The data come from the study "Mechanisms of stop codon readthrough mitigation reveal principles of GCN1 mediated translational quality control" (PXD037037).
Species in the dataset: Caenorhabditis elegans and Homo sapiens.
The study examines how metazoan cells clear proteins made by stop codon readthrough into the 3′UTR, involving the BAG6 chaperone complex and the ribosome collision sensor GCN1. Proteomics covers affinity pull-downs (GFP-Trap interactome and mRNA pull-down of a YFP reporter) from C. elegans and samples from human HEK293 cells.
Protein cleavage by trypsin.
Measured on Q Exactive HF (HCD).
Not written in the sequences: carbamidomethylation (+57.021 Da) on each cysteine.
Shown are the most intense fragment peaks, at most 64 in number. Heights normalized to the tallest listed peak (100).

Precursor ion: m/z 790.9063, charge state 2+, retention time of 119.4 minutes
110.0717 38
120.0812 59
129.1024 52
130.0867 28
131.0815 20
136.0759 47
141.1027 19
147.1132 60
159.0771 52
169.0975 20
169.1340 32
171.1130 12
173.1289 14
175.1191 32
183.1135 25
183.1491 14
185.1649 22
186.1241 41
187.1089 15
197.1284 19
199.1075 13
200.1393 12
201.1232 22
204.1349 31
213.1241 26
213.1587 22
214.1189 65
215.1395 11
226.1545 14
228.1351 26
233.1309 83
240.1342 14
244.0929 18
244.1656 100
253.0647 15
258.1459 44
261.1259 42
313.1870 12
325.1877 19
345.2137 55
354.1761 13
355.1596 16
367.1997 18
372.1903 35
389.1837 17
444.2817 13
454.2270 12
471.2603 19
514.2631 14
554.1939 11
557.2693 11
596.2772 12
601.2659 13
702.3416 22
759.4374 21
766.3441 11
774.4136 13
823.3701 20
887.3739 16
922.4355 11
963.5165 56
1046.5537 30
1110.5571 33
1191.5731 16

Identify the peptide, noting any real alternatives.
SAVNVM(+15.99)GFSDIVTPK (prob. 99%)

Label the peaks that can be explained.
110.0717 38 unassigned
120.0812 59 Imm-F
129.1024 52 y1-H2O
130.0867 28 y1-NH3
131.0815 20 a2
136.0759 47 unassigned
141.1027 19 unassigned
147.1132 60 y1
159.0771 52 b2
169.0975 20 unassigned
169.1340 32 unassigned
171.1130 12 unassigned
173.1289 14 unassigned
175.1191 32 unassigned
183.1135 25 unassigned
183.1491 14 unassigned
185.1649 22 unassigned
186.1241 41 unassigned
187.1089 15 unassigned
197.1284 19 unassigned
199.1075 13 unassigned
200.1393 12 unassigned
201.1232 22 unassigned
204.1349 31 unassigned
213.1241 26 unassigned
213.1587 22 unassigned
214.1189 65 unassigned
215.1395 11 unassigned
226.1545 14 y2-H2O
228.1351 26 unassigned
233.1309 83 unassigned
240.1342 14 b3-H2O
244.0929 18 unassigned
244.1656 100 y2
253.0647 15 unassigned
258.1459 44 b3
261.1259 42 unassigned
313.1870 12 internal-VNV
325.1877 19 unassigned
345.2137 55 y3
354.1761 13 b4-H2O
355.1596 16 b4-NH3
367.1997 18 unassigned
372.1903 35 b4
389.1837 17 unassigned
444.2817 13 y4
454.2270 12 b5-NH3
471.2603 19 b5
514.2631 14 unassigned
554.1939 11 unassigned
557.2693 11 unassigned
596.2772 12 unassigned
601.2659 13 b6-NH3
702.3416 22 unassigned
759.4374 21 y7
766.3441 11 unassigned
774.4136 13 unassigned
823.3701 20 unassigned
887.3739 16 unassigned
922.4355 11 unassigned
963.5165 56 y9
1046.5537 30 y10-CH4SO
1110.5571 33 y10
1191.5731 16 unassigned

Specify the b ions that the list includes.
b2, b3, b4 and b5.

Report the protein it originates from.
Nucleolar protein 16 (CELE_F49E2.5, A0A4V0IKJ7, Caenorhabditis elegans), residues 643 to 657.

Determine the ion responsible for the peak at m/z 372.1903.
m/z 372.1903 = b4; the first 4 residues (SAVN), charge 1+.

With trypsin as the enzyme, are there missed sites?
It has none.